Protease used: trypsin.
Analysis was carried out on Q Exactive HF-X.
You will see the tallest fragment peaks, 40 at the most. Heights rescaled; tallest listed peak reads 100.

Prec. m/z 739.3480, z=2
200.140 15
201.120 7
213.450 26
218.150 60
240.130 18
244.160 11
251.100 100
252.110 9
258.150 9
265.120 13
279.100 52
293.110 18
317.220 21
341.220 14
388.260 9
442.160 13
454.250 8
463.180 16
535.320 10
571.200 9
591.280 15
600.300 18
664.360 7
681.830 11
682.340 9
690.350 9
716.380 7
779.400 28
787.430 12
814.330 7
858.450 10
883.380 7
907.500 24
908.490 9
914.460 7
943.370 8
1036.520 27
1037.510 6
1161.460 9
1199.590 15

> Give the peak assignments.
[(200.140, "y2-H2O"), (201.120, "y2-NH3"), (218.150, "y2"), (251.100, "a2"), (279.100, "b2"), (317.220, "y3"), (388.260, "y4"), (442.160, "b3"), (454.250, "y8 2+"), (463.180, "b7-H2O 2+"), (535.320, "y5"), (571.200, "b4"), (600.300, "y10 2+"), (664.360, "y6"), (681.830, "y11 2+"), (779.400, "y7"), (814.330, "b6"), (907.500, "y8"), (943.370, "b7"), (1036.520, "y9"), (1161.460, "b9"), (1199.590, "y10")]

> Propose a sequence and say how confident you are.
DYYEKDEFAVAK (confidence 99%)

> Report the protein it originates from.
Alpha-2-macroglobulin (A2m, P06238), residues 1449 to 1460 (shared; other genes: 1).